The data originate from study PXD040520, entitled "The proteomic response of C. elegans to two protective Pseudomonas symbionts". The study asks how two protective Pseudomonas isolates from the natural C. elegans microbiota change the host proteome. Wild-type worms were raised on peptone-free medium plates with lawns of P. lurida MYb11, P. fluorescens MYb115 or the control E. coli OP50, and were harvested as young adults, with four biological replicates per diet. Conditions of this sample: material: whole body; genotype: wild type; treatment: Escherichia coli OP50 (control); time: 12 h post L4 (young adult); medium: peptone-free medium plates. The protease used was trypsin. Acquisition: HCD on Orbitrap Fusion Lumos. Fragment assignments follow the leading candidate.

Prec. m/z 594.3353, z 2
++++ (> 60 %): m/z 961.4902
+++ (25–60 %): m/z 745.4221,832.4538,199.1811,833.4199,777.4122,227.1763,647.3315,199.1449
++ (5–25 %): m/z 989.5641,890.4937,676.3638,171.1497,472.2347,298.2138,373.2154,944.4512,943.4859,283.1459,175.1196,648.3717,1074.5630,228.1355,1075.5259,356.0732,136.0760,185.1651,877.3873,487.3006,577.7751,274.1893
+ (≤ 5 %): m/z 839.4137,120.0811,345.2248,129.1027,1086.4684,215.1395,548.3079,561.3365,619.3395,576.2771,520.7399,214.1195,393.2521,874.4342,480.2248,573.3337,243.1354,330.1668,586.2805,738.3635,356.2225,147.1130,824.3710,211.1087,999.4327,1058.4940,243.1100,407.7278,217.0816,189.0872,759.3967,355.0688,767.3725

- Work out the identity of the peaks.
  y1 +R: 175.1196
y5: 561.3365
y6 +S: 648.3717
y7 +P: 745.4221
y7^2: 373.2154
y8 +S: 832.4538
y9 +E: 961.4902
b2 +LL: 227.1763
b3 +E: 356.2225
y8-H2O^2: 407.7278
y9-H2O: 943.4859
a2: 199.1811
ST internal: 189.0872
TL internal: 215.1395
ES internal: 217.0816
LE internal: 243.1354
LES internal: 330.1668

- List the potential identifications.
  LLESPSTATLR, almost certain

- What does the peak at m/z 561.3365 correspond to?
  m/z 561.3365 represents y5, namely the last 5 residues (TATLR), charge 1+.

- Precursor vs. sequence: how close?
  We calculate m/z 594.3352, so the error is +0.2 ppm.